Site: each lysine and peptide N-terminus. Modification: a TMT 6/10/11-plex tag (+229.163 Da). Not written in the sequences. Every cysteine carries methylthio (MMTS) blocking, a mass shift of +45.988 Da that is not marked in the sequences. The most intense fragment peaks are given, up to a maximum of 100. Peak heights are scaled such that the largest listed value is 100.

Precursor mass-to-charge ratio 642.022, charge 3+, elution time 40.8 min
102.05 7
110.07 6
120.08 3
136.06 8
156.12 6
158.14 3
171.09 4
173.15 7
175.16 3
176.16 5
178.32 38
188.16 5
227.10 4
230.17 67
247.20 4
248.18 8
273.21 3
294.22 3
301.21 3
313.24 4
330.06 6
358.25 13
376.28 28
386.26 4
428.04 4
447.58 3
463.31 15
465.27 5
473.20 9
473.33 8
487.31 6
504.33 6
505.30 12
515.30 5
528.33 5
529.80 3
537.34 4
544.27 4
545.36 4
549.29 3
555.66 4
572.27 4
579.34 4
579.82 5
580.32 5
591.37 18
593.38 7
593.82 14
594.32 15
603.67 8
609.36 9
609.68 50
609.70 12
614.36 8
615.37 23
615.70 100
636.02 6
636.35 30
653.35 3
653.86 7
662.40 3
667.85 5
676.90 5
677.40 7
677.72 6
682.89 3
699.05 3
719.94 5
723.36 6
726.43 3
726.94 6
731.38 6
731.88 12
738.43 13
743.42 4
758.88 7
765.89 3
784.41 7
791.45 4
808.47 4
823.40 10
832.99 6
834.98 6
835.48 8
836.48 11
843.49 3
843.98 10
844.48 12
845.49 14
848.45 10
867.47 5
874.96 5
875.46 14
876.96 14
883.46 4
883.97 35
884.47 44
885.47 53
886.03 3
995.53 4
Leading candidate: Y[Phospho]VKQEFQSK [99%]
Protein match: Titin (Ttn, A2ASS6)
Position in protein: 33678-33686
Measured neutral mass: 1923.044 Da
Peak labels: y1 = 376.28; y2 = 463.31; y3 = 591.37; y4 = 738.43; y5 = 867.47; y6 = 995.53; y7++ = 676.90; y8++ = 726.43; b1 = 473.20; b2 = 572.27; b3++ = 465.27; b5++ = 593.82; b7++ = 731.38; b8-H2O++ = 765.89; a2 = 544.27; precursor-H3PO4+++ = 609.36; precursor-H2O+++ = 636.02; precursor-NH3+++ = 636.35; Imm-E = 102.05; Imm-F = 120.08; cleaved tag = 230.17; b5++ 13C = 594.32; precursor-H3PO4+++ 13C = 609.70; y7++ 13C = 677.40

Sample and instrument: This one is from Mus musculus. Conditions of this sample: strain: C57BL/6J; material: quadriceps muscle; extract: TiO2 phosphopeptide enrichment (acetyl-lysine flow-through); sex: male; mixed groups: young, aged, aged + Corylin, pooled reference. The peptides result from digestion with trypsin. Instrument of acquisition: Orbitrap Fusion Lumos.